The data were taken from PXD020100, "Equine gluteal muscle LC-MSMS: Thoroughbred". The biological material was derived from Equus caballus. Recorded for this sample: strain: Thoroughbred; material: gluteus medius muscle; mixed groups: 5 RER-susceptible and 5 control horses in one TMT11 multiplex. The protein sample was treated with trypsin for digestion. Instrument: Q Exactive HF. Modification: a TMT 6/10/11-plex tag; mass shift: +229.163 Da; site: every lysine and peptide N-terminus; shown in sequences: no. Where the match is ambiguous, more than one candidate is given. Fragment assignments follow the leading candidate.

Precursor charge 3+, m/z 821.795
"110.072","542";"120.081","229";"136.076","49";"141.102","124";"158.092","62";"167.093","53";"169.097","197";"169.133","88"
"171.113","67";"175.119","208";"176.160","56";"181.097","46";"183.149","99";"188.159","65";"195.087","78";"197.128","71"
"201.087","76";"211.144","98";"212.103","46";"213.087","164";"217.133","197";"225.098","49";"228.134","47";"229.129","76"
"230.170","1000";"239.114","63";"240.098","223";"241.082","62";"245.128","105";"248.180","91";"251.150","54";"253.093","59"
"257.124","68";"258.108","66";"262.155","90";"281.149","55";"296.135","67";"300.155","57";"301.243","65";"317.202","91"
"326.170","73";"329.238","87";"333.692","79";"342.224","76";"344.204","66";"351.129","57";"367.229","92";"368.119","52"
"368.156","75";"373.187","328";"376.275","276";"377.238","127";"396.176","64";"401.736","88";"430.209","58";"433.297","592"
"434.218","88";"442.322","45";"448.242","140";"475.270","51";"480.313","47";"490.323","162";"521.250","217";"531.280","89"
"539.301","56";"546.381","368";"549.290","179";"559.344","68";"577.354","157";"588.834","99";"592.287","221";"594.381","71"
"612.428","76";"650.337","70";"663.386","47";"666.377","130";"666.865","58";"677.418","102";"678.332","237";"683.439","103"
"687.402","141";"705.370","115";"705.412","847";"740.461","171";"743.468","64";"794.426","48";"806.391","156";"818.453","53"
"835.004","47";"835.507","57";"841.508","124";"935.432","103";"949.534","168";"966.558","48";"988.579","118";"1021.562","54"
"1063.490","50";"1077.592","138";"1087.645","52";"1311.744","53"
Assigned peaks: {"376.275": "y1", "433.297": "y2", "546.381": "y3", "683.439": "y4", "342.224": "y4++", "740.461": "y5", "841.508": "y6", "988.579": "y7", "1087.645": "y8", "377.238": "b1", "490.323": "b2", "577.354": "b3", "705.412": "b4", "949.534": "b6", "1077.592": "b7", "559.344": "b3-H2O", "687.402": "b4-H2O", "677.418": "a4", "296.135": "internal TGH", "300.155": "internal VAE", "373.187": "internal QPF", "110.072": "immonium H", "120.081": "immonium F", "230.170": "whole tag"}
Best hit: FLSQPFQVAEVFTGHLGK
Certainty: near certain, 99%
Calculated monoisotopic mass: 2462.3728 Da
Matched intensity: 47%
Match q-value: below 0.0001
Neutral mass: 2462.363 Da
Residues whose order the peaks leave open: P5-F6, V8-E10